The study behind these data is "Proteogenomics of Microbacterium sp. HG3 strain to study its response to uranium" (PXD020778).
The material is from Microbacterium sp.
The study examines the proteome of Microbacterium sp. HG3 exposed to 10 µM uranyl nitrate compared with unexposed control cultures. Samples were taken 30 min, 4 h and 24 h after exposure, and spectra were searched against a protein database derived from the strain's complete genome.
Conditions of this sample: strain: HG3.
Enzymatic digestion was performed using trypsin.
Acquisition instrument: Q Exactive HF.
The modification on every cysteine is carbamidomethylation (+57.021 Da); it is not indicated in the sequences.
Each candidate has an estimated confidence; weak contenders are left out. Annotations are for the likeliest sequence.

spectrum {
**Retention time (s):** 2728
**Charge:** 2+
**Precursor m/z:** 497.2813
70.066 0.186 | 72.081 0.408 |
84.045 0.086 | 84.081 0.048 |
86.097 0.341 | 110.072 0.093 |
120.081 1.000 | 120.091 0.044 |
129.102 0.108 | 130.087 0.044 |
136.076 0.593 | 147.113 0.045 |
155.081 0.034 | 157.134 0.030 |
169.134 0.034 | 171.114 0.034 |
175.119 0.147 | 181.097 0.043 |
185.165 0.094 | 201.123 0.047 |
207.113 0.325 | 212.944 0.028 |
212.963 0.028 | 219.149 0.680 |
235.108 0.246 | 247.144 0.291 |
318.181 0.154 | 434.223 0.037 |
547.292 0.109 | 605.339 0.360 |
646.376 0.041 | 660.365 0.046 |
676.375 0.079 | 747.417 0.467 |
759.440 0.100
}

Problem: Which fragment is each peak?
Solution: imm(P) at 70.066; imm(V) at 72.081; imm(L/I) at 86.097; imm(F) at 120.081; imm(Y) at 136.076; int(PG) at 155.081; int(VA) at 171.114; y1 at 175.119; a2 at 219.149; b2 at 247.144; b3 at 318.181; y5 at 605.339; y6 at 676.375; y7 at 747.417

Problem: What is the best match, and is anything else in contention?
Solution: FVAAPGYLR (highly likely)